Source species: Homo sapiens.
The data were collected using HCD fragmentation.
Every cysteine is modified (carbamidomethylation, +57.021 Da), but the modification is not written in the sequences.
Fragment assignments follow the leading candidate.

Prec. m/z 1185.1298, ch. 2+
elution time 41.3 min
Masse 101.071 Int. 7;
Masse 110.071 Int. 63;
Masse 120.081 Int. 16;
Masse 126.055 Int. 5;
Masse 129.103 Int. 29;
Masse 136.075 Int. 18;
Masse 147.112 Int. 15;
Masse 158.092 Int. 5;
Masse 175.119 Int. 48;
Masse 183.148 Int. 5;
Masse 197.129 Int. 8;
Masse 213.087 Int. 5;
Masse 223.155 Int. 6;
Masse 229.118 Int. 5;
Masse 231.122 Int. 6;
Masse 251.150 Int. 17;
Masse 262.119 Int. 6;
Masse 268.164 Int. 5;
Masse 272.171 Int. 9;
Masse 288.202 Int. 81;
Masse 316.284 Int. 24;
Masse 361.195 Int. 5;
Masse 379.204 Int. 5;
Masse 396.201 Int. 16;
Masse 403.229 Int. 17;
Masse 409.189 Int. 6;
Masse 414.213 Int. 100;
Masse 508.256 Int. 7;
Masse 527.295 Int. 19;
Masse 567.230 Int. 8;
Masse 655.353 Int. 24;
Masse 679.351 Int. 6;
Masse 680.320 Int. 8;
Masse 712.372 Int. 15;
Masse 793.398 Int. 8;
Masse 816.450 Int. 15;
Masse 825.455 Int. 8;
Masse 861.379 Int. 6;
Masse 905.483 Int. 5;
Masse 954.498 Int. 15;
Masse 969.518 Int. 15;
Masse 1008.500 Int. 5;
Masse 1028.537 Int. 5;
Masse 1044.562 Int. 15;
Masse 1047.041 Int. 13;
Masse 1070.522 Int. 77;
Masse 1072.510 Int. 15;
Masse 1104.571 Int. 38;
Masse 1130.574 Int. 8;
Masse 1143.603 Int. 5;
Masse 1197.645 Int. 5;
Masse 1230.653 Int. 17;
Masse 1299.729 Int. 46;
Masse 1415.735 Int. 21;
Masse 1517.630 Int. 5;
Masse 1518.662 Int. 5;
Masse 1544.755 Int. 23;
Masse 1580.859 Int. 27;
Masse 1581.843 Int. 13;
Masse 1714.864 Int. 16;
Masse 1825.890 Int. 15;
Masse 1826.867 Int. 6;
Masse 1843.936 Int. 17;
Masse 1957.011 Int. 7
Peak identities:
- 175.119: y_1
- 288.202: y_2
- 403.229: y_3
- 816.450: y_7
- 1044.562: y_9
- 1230.653: y_11
- 1415.735: y_13
- 1544.755: y_14
- 1714.864: y_16
- 1047.041: y_19^2
- 414.213: b_3
- 527.295: b_4
- 655.353: b_5
- 712.372: b_6
- 825.455: b_7
- 954.498: b_8
- 158.092: y_1-NH3
- 1825.890: y_17-NH3
- 969.518: y_18-H2O^2
- 396.201: b_3-H2O
- 223.155: internal-HI-CO
- 229.118: internal-VE
- 251.150: internal-HI
- 379.204: internal-HIQ
- 101.071: immonium Q
- 110.071: immonium H
- 136.075: immonium Y
Matches:
- LYHIQGIEGQSVEVSNIVDIR (0.99)
PTMs: none; Calculated monoisotopic mass: 2368.2387 Da; Error: +2.7 ppm; Bond coverage: 13 of 20; Taxon: Homo sapiens; Order not shown by the fragments: L1-Y2, G9-Q10, S11-V12, E13-V14, S15-V18